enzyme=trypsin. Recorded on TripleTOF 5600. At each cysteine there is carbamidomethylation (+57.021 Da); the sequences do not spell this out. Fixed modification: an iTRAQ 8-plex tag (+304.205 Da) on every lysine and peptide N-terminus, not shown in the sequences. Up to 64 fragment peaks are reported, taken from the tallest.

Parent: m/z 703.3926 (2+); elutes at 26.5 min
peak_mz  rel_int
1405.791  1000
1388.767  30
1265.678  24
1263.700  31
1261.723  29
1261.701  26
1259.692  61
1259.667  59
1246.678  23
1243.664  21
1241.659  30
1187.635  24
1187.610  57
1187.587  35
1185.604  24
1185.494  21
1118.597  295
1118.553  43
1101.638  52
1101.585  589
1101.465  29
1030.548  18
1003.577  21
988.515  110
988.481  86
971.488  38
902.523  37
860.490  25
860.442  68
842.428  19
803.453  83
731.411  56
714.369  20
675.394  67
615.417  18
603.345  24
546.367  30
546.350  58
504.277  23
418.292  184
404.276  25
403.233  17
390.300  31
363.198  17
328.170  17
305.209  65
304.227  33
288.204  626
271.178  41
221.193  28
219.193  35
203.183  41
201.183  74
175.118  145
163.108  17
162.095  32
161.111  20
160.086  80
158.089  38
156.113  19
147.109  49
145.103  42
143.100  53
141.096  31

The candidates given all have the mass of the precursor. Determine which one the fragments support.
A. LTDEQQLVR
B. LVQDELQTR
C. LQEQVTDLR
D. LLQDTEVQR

Answer: C

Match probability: 0.90
Assigned peaks:
y(1) 175.12
y(2)-NH3 271.18
y(2) 288.20
a(1) 390.30
y(3) 403.23
b(1) 418.29
y(4) 504.28
b(2) 546.35
y(5) 603.35
b(3) 675.39
y(6)-NH3 714.37
y(6) 731.41
b(4) 803.45
y(7)-H2O 842.43
y(7) 860.44
b(5) 902.52
y(8)-NH3 971.49
y(8) 988.52
b(6) 1003.58
b(7)-NH3 1101.59
b(7) 1118.60
parent 1405.79